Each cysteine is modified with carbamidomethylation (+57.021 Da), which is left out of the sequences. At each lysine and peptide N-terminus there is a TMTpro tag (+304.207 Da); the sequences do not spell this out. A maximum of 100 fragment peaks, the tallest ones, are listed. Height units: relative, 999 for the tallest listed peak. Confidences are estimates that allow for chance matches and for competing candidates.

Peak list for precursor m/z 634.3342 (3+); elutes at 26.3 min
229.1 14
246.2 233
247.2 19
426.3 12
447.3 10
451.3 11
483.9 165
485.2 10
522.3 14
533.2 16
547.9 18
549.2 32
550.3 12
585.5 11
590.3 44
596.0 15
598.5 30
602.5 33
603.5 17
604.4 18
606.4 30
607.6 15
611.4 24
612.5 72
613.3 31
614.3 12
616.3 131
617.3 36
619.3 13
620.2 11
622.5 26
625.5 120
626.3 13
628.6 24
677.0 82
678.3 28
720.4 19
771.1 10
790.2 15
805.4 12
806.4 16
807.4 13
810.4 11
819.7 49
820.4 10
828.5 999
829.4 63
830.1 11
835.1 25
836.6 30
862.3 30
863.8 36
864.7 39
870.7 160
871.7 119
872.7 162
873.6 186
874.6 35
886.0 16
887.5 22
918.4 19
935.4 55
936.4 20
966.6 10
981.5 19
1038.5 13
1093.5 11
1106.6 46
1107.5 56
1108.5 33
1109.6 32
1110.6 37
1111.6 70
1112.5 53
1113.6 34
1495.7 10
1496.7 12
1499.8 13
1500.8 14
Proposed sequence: NKN[Deamidated]QEESTDAR
Confidence in the match: 95%
Alternative assignments: none close
Share of listed intensity explained: 43% | Backbone bonds with an ion: 4 of 10 | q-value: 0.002 | Protein match: Protein flightless-1 homolog (Flii, Q5RKI5) | Taxon: Rattus norvegicus | Order taken from the database: N1-N3, Q4-E5, S7-D9, A10-R11
Fragment ions: 246.2 y2, 483.9 b3^2+, 549.2 y5, 550.3 y5 iso1, 612.5 b5^2+, 628.6 precursor-H2O^3+, 677.0 b6^2+, 678.3 y6, 828.5 b9^2+, 935.4 y8, 936.4 y8 iso1

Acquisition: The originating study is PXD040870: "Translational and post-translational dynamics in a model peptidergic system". The sample material stems from Rattus norvegicus. Recorded for this sample: strain: Sprague Dawley; material: supraoptic nucleus (neuronal cell bodies); group: treatments mixed within TMT plex: control and 48 h water deprivation; fraction: 12. Proteins were digested with trypsin. Instrument: Orbitrap Fusion Lumos; fragmentation: CID. Fragment m/z values are accurate only to about 0.5.